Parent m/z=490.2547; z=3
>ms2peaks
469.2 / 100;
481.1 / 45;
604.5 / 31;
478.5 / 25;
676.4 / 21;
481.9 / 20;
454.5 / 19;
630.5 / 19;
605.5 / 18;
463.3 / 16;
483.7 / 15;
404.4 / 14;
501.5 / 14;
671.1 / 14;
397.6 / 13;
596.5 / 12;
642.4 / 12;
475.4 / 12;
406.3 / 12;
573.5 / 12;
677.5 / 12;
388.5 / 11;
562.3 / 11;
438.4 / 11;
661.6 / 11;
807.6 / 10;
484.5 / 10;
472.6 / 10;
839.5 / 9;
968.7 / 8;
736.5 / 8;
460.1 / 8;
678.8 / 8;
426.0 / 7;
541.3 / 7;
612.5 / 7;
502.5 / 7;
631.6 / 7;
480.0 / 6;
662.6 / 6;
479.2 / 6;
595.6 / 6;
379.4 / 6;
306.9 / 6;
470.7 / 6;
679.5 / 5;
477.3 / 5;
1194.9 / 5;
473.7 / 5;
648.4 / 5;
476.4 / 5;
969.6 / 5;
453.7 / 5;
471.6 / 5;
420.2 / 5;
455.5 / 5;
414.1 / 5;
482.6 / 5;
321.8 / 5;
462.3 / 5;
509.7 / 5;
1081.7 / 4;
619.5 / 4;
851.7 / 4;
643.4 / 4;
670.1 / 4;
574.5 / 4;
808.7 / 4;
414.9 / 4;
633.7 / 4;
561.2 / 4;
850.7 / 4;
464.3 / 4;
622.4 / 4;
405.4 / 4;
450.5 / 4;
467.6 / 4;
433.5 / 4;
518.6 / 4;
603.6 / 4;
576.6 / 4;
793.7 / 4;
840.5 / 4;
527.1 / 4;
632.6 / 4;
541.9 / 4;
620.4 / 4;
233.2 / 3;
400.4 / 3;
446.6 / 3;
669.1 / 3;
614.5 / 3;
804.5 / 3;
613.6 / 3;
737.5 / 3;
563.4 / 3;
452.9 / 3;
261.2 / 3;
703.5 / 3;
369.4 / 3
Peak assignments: [(388.5, "y3"), (501.5, "y4"), (630.5, "y5"), (793.7, "y6"), (397.6, "y6++"), (850.7, "y7"), (426.0, "y7++"), (454.5, "y8++"), (661.6, "y11++"), (562.3, "b4"), (676.4, "b6"), (839.5, "b7"), (612.5, "y5-H2O"), (563.4, "b4 isotope"), (631.6, "y5 isotope"), (677.5, "b6 isotope"), (840.5, "b7 isotope")]
Proposed peptide: M[Oxidation]REEGGYELIKK
Confidence: low, 50%
Other possibilities: M[Oxidation]REEGGYEIIKK (low, 50%)
The sequence fits with Ile and with Leu.

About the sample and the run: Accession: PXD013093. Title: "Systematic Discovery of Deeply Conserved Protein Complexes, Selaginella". The biological source of the sample is Selaginella moellendorffii. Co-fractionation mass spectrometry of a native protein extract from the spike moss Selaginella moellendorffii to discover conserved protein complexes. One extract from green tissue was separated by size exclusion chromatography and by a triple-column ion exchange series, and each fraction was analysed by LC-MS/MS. Sample conditions: run type: fraction series; material: green tissue; extract: native protein extract, size exclusion chromatography; fraction: SEC fraction 04. For digestion, trypsin was used. Note that the instrument was Orbitrap Fusion Lumos. MS2 resolution: low (0.5 m/z tolerance).